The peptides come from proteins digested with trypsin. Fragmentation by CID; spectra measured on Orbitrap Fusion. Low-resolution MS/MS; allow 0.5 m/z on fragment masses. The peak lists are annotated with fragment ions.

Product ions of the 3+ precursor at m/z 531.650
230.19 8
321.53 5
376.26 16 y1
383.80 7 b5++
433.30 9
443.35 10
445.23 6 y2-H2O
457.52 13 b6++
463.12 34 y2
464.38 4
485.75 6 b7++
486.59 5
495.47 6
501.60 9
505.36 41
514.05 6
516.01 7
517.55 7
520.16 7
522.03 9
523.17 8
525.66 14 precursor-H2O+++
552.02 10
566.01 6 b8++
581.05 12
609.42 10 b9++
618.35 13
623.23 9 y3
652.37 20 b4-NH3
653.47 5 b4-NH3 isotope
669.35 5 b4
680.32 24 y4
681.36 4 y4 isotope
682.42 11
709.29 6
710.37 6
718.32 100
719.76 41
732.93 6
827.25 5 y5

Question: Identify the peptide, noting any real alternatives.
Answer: [TMT6plex]-LRGLPFGC[Carbamidomethyl]SK[TMT6plex]
Assignment confidence: secure, 99%

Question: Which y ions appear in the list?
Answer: y1, y2, y3, y4 and y5.

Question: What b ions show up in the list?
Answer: b4, b5, b6, b7, b8 and b9.

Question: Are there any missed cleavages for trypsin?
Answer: Yes; the enzyme missed 1, after R2.

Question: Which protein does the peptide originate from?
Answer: Heterogeneous nuclear ribonucleoprotein H (HNRNPH1, P31943), residues 115 to 124 (shared; other genes: 2).